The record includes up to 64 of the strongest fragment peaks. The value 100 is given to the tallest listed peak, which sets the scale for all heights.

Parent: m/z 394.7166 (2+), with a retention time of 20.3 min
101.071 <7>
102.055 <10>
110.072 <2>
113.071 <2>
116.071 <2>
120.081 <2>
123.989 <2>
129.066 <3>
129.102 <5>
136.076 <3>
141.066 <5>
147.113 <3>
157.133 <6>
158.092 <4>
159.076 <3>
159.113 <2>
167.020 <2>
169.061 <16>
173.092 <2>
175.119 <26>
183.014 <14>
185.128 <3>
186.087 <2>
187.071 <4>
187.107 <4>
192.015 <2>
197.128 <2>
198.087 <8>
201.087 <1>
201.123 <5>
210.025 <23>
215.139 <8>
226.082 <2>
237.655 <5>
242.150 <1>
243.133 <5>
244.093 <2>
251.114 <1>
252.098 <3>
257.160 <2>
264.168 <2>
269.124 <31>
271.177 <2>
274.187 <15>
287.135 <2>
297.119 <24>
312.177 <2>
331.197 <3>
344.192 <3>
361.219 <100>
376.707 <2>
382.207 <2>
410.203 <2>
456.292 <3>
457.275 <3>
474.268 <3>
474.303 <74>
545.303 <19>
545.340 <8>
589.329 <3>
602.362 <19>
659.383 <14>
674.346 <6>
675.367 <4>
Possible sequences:
- EGGALSVR, 0.99
Monoisotopic mass: 787.4188 Da; Error: -0.2 ppm; Intensity explained: 68%; Cleavages seen: 7 of 7; Protein match: Potassium inwardly rectifying channel subfamily J member 10 (KCNJ10, A0A8D0QMI0); Protein positions: 368-375; Species: Sus scrofa; Neutral mass: 787.419 Da
Fragment annotation:
mz,ion
175.119,y1
274.187,y2
361.219,y3
474.303,y4
237.655,y4 2+
545.340,y5
602.362,y6
659.383,y7
187.071,b2
244.093,b3
158.092,y1-NH3
257.160,y2-NH3
344.192,y3-NH3
456.292,y4-H2O
457.275,y4-NH3
264.168,y5-H2O 2+
169.061,b2-H2O
226.082,b3-H2O
297.119,b4-H2O
410.203,b5-H2O
102.055,a1
159.076,a2
101.071,internal GA-CO
129.066,internal GA
157.133,internal AL-CO
159.113,internal SV-CO
185.128,internal AL
186.087,internal GGA
187.107,internal SV
201.123,internal LS
242.150,internal GAL

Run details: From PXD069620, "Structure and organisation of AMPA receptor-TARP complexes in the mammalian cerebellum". The sample is from Sus scrofa domesticus. Conditions of this sample: material: cerebellar synaptosome AMPA receptor complexes; treatment: GluA4 nanobody (Nb74) pull-down. The peptides result from digestion with trypsin. The fragmentation method was HCD, and the measurements were made on Q Exactive Plus.